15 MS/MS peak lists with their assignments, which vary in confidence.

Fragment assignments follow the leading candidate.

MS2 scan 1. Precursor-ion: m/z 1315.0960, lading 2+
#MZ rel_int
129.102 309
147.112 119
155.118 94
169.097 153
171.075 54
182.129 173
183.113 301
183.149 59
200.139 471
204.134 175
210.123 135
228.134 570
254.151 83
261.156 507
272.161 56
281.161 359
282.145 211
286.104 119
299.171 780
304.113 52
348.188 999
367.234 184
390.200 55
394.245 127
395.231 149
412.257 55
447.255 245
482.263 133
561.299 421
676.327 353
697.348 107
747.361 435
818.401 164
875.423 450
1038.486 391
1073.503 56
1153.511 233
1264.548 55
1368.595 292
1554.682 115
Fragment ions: {"y1 +K": 147.112, "y2 +G": 204.134, "y3 +G": 261.156, "y4 +S": 348.188, "y5 +V": 447.255, "y6 +N": 561.299, "y7 +D": 676.327, "y8 +A": 747.361, "y9 +A": 818.401, "y10 +G": 875.423, "y11 +Y": 1038.486, "y12 +D": 1153.511, "y14 +SQ": 1368.595, "y15 +W": 1554.682, "b2 +QV": 228.134, "b3 +A": 299.171, "b4 +L": 412.257, "y1-18": 129.102, "y13-17": 1264.548, "b2-18": 210.123, "b3-18": 281.161, "b3-17": 282.145, "b4-18": 394.245, "b4-17": 395.231, "b5-17": 482.263, "b7-18": 697.348, "a2": 200.139, "internal ALS-18": 254.151, "internal ALS": 272.161, "internal STD-18": 286.104, "internal STD": 304.113}
Call: QVALSTDSGNTWSQDYGAADNVSGGK isolated at M+1
Estimated confidence: strong, 85%
Competing matches: QVALSTDSGN[Deamidated]TWSQDYGAADNVSGGK - very weak, 10%
PTMs: none
Cleavages seen: 17 of 25
From protein: Glycoside hydrolase family 74 protein (CERSUDRAFT_79435, M2RTN7)
Position in protein: 520-545
Observed mass: 2628.177 Da (M+1 peak)
Stretches of unproven order: Q1-V2, S5-T11, S13-Q14

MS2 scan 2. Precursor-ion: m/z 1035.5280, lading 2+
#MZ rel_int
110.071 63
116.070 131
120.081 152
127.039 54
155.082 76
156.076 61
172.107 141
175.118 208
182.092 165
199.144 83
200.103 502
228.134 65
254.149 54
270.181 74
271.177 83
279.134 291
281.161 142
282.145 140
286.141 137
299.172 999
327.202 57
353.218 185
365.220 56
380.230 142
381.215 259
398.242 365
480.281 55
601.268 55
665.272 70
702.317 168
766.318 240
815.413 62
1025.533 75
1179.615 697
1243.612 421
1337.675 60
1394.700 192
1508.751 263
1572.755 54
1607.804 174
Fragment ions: {"y1 +R": 175.118, "y6": 665.272, "y7 +T": 766.318, "y12": 1243.612, "y16": 1572.755, "b2 +QA": 200.103, "b3 +V": 299.172, "b4 +V": 398.242, "y6-64": 601.268, "y7-64": 702.317, "y12-64": 1179.615, "y15-64": 1394.700, "y16-64": 1508.751, "b2-18": 182.092, "b3-18": 281.161, "b3-17": 282.145, "b4-18": 380.230, "b4-17": 381.215, "b5-17": 480.281, "a2": 172.107, "a3": 271.177, "internal PG": 155.082, "internal VV": 199.144, "internal AVV": 270.181, "internal PGPL": 365.220}
Call: QAVVVNGGTPGPLITGNM[Oxidation]GDR isolated at M+1
Estimated confidence: strong, 85%
PTMs: oxidation on M18
Cleavages seen: 8 of 20
Observed mass: 2069.041 Da (M+1 peak)
Stretches of unproven order: Q1-A2, N6-T9, P10-I14, G16-D20

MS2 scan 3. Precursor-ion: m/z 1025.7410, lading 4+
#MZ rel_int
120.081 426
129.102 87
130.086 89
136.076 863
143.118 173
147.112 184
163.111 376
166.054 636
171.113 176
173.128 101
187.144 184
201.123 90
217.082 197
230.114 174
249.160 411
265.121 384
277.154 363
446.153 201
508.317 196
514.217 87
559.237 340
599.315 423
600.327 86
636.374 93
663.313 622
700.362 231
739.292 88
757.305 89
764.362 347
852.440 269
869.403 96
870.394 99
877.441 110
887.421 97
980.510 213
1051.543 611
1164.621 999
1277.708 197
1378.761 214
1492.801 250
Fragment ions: {"y1 +K": 147.112, "y6": 663.313, "y7 +T": 764.362, "y8 +I": 877.441, "b2 +LY": 277.154, "y1-18": 129.102, "y1-17": 130.086, "y6-64": 599.315, "y7-64": 700.362, "a2": 249.160, "internal DNSE": 446.153, "immonium F": 120.081, "immonium Y": 136.076}
Call: LYFGSATDNSELTDNAYVTILDNKNEFGQITPANSM[Oxidation]K isolated at M+2
Estimated confidence: weak, 40%
Competing matches: LYFGSATDNSELTDNAYVTILDNKN[Deamidated]EFGQITPANSM[Oxidation]K isolated at M+1 - very weak, 5%
Observed mass: 4098.935 Da (M+2 peak)

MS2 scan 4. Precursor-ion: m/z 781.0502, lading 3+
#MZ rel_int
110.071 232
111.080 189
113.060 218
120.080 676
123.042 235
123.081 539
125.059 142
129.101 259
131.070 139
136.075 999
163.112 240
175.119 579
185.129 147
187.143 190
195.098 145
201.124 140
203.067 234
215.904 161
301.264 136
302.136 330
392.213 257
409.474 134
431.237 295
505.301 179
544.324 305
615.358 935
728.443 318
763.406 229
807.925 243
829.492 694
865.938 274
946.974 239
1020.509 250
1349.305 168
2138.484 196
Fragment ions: {"y1 +R": 175.119, "y4 +NAA": 431.237, "y5 +L": 544.324, "y6 +A": 615.358, "y7 +I": 728.443, "y8 +T": 829.492, "y15^2+": 807.925, "y17^2+ +YD": 946.974, "y18^2+ +F": 1020.509, "b2 +SD": 203.067, "b3 +V": 302.136, "internal IA": 185.129, "immonium F": 120.080, "immonium Y": 136.075}
Call: SDVFYDTLGESYITIALNAAR, carrying a sodium ion in place of a proton (+21.982 Da) at an undetermined site
Estimated confidence: strong, 90%
Observed mass: 2340.129 Da

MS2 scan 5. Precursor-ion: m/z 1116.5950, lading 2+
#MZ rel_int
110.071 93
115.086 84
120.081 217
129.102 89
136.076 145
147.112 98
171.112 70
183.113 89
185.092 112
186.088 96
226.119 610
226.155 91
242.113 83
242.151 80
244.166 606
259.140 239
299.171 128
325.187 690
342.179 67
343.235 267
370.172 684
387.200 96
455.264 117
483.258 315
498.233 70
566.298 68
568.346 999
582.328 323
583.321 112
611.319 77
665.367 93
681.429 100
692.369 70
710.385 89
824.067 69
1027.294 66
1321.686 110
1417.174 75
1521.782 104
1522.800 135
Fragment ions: {"y1 +K": 147.112, "y2 +P": 244.166, "y3 +V": 343.235, "y5 +PQ": 568.346, "y6 +L": 681.429, "y12": 1321.686, "y14 +TV": 1521.782, "b3 +GAP": 226.119, "b5 +SG": 370.172, "b6 +Q": 498.233, "b7 +L": 611.319, "b8 +V": 710.385, "y1-18": 129.102, "y2-18": 226.155, "b8-18": 692.369, "a5": 342.179, "a7": 583.321, "internal PS": 185.092, "internal GQ": 186.088, "internal PSG": 242.113, "internal QL": 242.151, "internal GQL": 299.171, "internal PQV": 325.187, "internal PSGQL": 483.258, "internal PSGQLV": 582.328, "immonium F": 120.081}
Call: GAPSGQLVTVFDSGFSLPQVPK isolated at M+1
Estimated confidence: very strong, 99%
PTMs: none
Cleavages seen: 11 of 21
From protein: Peptidase A1 domain-containing protein (CERSUDRAFT_114514, M2RHB0)
Position in protein: 256-277
Observed mass: 2231.175 Da (M+1 peak)
Stretches of unproven order: G1-P3, S4-G5, T9-V10, F11-S16, P18-Q19

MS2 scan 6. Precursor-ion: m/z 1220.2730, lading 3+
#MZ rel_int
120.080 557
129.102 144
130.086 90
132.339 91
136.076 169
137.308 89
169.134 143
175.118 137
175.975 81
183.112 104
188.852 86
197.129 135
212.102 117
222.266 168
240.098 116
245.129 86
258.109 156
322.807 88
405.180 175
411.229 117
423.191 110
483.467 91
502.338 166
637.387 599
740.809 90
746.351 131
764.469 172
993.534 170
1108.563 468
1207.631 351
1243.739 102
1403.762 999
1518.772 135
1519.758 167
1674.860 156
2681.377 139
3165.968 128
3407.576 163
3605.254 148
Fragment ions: {"y1 +R": 175.118, "y4 +LTI": 502.338, "y6 +YV": 764.469, "y8 +ND": 993.534, "y9 +D": 1108.563, "y10 +V": 1207.631, "y12 +PV": 1403.762, "y13 +D": 1518.772, "y15 +GV": 1674.860, "b4": 423.191, "b3-18": 258.109, "b4-18": 405.180, "internal PV-28": 169.134, "internal PV": 197.129, "immonium F": 120.080, "immonium Y": 136.076}
Call: SSTFIQGNEVSELDFATGVGVDPVVDNDYVLTIR isolated at M+2
Estimated confidence: moderate, 70%
Competing matches: SSTFIQGN[Deamidated]EVSELDFATGVGVDPVVDNDYVLTIR isolated at M+1 - very weak, 15%
From protein: Peptidase A1 domain-containing protein (CERSUDRAFT_115988, M2QGB3)
Position in protein: 108-141
Observed mass: 3657.797 Da (M+2 peak)

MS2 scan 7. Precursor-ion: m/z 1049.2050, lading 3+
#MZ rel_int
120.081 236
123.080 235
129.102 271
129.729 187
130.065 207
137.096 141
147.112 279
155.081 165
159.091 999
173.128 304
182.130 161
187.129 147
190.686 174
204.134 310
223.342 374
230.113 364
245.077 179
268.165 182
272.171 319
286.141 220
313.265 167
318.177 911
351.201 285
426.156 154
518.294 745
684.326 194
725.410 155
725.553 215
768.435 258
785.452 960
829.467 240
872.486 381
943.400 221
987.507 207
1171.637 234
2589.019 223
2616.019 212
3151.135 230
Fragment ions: {"y1 +K": 147.112, "y2 +G": 204.134, "y5 +TVN": 518.294, "y8 +PGI": 785.452, "y9 +S": 872.486, "y10 +D": 987.507, "y12 +AL": 1171.637, "b3 +FIG": 318.177, "y1-18": 129.102, "y8-17": 768.435, "b8-18": 829.467, "internal GP": 155.081, "internal DE": 245.077, "internal IGP": 268.165, "immonium F": 120.081, "immonium W": 159.091}
Call: FIGPLTFAPLSAEADEQWALDSPGITVNGK isolated at M+1
Estimated confidence: strong, 90%
PTMs: none
Cleavages seen: 8 of 29
From protein: Peptidase A1 domain-containing protein (CERSUDRAFT_115988, M2QGB3)
Position in protein: 226-255
Observed mass: 3144.593 Da (M+1 peak)
Stretches of unproven order: F1-G3, P4-W18, A19-L20, P23-I25, T26-N28

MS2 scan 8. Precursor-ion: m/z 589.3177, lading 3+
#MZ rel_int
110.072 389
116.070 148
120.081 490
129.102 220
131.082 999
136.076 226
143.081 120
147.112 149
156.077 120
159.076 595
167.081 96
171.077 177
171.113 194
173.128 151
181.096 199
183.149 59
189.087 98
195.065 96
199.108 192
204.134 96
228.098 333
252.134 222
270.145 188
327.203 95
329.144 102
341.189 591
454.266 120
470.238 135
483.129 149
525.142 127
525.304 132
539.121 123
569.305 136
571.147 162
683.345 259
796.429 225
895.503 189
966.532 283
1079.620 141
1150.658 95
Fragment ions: {"y1 +K": 147.112, "y2 +G": 204.134, "y3 +H": 341.189, "y4 +Q[Deamidated]": 470.238, "y5 +V": 569.305, "y6 +N": 683.345, "y7 +I": 796.429, "y8 +V": 895.503, "y9 +A": 966.532, "y10 +L": 1079.620, "y11 +A": 1150.658, "b2 +SA": 159.076, "y1-18": 129.102, "b3-18": 228.098, "b4-18": 329.144, "a2": 131.082, "internal AA": 143.081, "internal ST-18": 171.077, "internal AV": 171.113, "internal TP-18": 181.096, "internal ST": 189.087, "internal TP": 199.108, "internal PTA-18": 252.134, "internal PTA": 270.145, "internal VIN": 327.203, "internal PTAAL": 454.266, "internal PTAALA": 525.304, "immonium H": 110.072}
Call: SASTPTAALAVINVQ[Deamidated]HGK
Estimated confidence: very strong, 98%
PTMs: deamidation on Q15
Precursor error: -3.2 ppm
Cleavages seen: 12 of 17
Observed mass: 1764.931 Da
Stretches of unproven order: S1-A2, S3-A7

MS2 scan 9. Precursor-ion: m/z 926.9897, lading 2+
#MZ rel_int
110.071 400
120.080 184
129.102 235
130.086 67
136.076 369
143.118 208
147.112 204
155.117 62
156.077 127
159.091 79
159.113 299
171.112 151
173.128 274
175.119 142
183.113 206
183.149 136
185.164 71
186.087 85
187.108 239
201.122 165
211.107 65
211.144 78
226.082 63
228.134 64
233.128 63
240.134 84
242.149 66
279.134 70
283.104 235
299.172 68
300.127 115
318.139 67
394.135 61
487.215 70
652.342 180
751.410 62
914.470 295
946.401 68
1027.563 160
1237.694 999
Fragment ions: {"y1 +R": 175.119, "y5": 652.342, "y6 +V": 751.410, "y7 +Y": 914.470, "y8 +I": 1027.563, "y10 +PI": 1237.694, "b2 +SV": 187.108, "b5 +ENG": 487.215, "a2": 159.113, "internal SI-28": 173.128, "internal SI-18": 183.113, "internal PI-28": 183.149, "internal GQ": 186.087, "internal SI": 201.122, "internal PI": 211.144, "internal IN": 228.134, "immonium Y": 136.076}
Call: SVENGQPIIYVSINYR isolated at M+1
Estimated confidence: very strong, 98%
PTMs: none
Cleavages seen: 8 of 15
From protein: Carboxylesterase type B domain-containing protein (CERSUDRAFT_86951, M2PCZ2)
Position in protein: 167-182
Observed mass: 1851.965 Da (M+1 peak)
Stretches of unproven order: S1-V2, E3-G5, P7-I8, S12-Y15

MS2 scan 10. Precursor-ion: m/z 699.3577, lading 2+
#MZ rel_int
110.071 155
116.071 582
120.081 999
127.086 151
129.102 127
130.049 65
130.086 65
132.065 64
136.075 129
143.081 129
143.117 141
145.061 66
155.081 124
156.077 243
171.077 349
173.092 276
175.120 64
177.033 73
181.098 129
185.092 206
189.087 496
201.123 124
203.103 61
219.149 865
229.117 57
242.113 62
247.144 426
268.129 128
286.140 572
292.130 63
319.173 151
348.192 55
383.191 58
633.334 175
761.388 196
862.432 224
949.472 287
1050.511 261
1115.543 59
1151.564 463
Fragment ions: {"y1 +R": 175.120, "y3 +GS": 319.173, "y6 +TNV": 633.334, "y7 +Q": 761.388, "y8 +T": 862.432, "y9 +S": 949.472, "y10 +T": 1050.511, "y11 +T": 1151.564, "b2 +FV": 247.144, "b3 +T": 348.192, "a2": 219.149, "internal GS": 145.061, "internal TS-18": 171.077, "internal TT-18": 185.092, "internal TS": 189.087, "internal VT": 201.123, "internal TT": 203.103, "immonium F": 120.081}
Call: FVTTSTQTNVGSR
Estimated confidence: very strong, 99%
PTMs: none
Precursor error: +4.4 ppm
Cleavages seen: 8 of 12
From protein: Glucanase (CERSUDRAFT_89943, M2QWB1)
Position in protein: 177-189
Observed mass: 1396.701 Da
Stretches of unproven order: F1-V2, T8-V10, G11-S12

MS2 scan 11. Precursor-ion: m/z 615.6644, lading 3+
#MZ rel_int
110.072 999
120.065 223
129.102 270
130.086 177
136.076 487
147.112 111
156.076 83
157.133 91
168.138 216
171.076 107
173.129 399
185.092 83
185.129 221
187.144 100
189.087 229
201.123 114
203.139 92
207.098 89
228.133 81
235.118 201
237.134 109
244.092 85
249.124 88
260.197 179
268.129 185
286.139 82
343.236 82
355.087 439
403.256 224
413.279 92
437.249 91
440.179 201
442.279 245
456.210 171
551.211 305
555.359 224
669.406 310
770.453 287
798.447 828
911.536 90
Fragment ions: {"y1 +T": 120.065, "y2 +S": 207.098, "b4": 442.279, "b5 +L": 555.359, "b6 +N": 669.406, "b7 +E": 798.447, "b8 +I": 911.536, "y2-18": 189.087, "a7": 770.453, "internal PST-18": 268.129, "internal PST": 286.139}
Call: RVSVLNEIALEQPSTST isolated at M+1
Estimated confidence: strong, 90%
PTMs: none
Cleavages seen: 7 of 16
From protein: NTF2 domain-containing protein (CERSUDRAFT_78979, M2RA74)
Position in protein: 143-159
Observed mass: 1843.971 Da (M+1 peak)
Stretches of unproven order: R1-V4, A9-T15

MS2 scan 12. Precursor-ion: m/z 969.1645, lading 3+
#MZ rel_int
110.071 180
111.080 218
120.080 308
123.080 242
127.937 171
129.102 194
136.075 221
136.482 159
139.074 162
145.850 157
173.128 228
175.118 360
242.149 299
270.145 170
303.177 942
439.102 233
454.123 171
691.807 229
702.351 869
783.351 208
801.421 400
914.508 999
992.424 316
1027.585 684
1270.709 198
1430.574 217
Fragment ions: {"y1 +R": 175.118, "y3 +GA": 303.177, "y7": 702.351, "y8 +V": 801.421, "y9 +I": 914.508, "y10 +I": 1027.585, "b9": 992.424, "b14^2+": 783.351, "internal QL": 242.149, "immonium H": 110.071, "immonium F": 120.080, "immonium Y": 136.075}
Call: AANNHGTYYFNQLAALQIIVGNLDGAR isolated at M+1
Estimated confidence: strong, 85%
PTMs: none
Cleavages seen: 8 of 26
From protein: Alginate lyase domain-containing protein (CERSUDRAFT_114842, M2PKY5)
Position in protein: 251-277
Observed mass: 2904.472 Da (M+1 peak)
Stretches of unproven order: A1-Y9, F10-A14, A15-Q17, G21-D24, G25-A26

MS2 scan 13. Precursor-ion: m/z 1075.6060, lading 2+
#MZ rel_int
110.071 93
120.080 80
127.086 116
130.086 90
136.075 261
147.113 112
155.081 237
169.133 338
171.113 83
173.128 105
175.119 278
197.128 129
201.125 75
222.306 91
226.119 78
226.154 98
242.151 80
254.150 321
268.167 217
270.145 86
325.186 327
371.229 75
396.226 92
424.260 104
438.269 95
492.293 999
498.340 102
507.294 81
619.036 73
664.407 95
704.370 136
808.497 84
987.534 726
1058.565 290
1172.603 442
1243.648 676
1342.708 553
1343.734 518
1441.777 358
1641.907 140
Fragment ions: {"y1 +R": 175.119, "y4 +GFL": 492.293, "y6 +PD": 704.370, "y9 +PVS": 987.534, "y10 +A": 1058.565, "y11 +N": 1172.603, "y12 +A": 1243.648, "y13 +V": 1342.708, "y14 +V": 1441.777, "y16 +SL": 1641.907, "b3 +AIG": 242.151, "b5 +PV": 438.269, "b9": 808.497, "internal GP-28": 127.086, "internal GP": 155.081, "internal PV-28": 169.133, "internal IG": 171.113, "internal SL-28": 173.128, "internal PV": 197.128, "internal SL": 201.125, "internal GPV": 254.150, "internal IGP": 268.167, "internal GPVA": 325.186, "internal VASL": 371.229, "immonium F": 120.080}
Call: AIGPVASLVVANAPVSPDGFLR
Estimated confidence: very strong, 99%
PTMs: none
Precursor error: +3.7 ppm
Cleavages seen: 12 of 21
Observed mass: 2149.197 Da
Stretches of unproven order: A1-G3, P4-V5, S7-L8, P14-S16, P17-D18, G19-L21

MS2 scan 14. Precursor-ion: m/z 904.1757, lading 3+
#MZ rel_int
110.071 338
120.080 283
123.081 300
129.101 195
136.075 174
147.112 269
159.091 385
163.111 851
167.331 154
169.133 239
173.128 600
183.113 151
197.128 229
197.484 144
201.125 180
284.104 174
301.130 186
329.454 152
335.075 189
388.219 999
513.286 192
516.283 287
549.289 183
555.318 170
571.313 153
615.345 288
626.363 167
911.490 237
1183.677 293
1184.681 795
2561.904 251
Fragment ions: {"y1 +K": 147.112, "y4 +PSG": 388.219, "y6 +GA": 516.283, "y7 +V": 615.345, "y13": 1183.677, "b2 +WN": 301.130, "b4 +VL": 513.286, "b5 +L": 626.363, "b8 +DAV": 911.490, "y1-18": 129.101, "b2-17": 284.104, "immonium W": 159.091, "y13 iso1": 1184.681}
Call: WNVLLDAVLVGGSTVPVSSVVVGAPSGK isolated at M+3
Estimated confidence: strong, 90%
PTMs: none
Cleavages seen: 9 of 27
From protein: Peptidase A1 domain-containing protein (CERSUDRAFT_43711, M2RP80)
Position in protein: 185-212
Observed mass: 2709.505 Da (M+3 peak)
Stretches of unproven order: W1-N2, V3-L4, D6-V8, L9-V15, P16-V21, G23-A24, P25-G27

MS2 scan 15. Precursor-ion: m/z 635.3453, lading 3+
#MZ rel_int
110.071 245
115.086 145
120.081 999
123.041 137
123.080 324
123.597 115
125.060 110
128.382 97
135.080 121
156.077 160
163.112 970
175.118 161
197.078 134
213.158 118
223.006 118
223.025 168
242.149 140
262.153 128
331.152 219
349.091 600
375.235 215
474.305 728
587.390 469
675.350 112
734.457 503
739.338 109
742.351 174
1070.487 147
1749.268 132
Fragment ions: {"y1 +R": 175.118, "y2 +S": 262.153, "y3 +L": 375.235, "y4 +V": 474.305, "y5 +L": 587.390, "y6 +F": 734.457, "b7": 742.351, "b11": 1070.487, "a2": 115.086, "internal LV": 213.158, "immonium H": 110.071, "immonium F": 120.081}
Call: AASEVHFVGGDVFLVLSR isolated at M+1
Estimated confidence: strong, 90%
PTMs: none
Cleavages seen: 8 of 17
From protein: Phytase-like domain-containing protein (CERSUDRAFT_74243, M2QVT9)
Position in protein: 335-352
Observed mass: 1903.014 Da (M+1 peak)
Stretches of unproven order: A1-F7, V8-D11

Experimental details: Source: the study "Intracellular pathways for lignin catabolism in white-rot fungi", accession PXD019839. Species in the dataset: Trametes versicolor and Gelatoporia subvermispora. The digestion used trypsin. Data acquired on Q Exactive.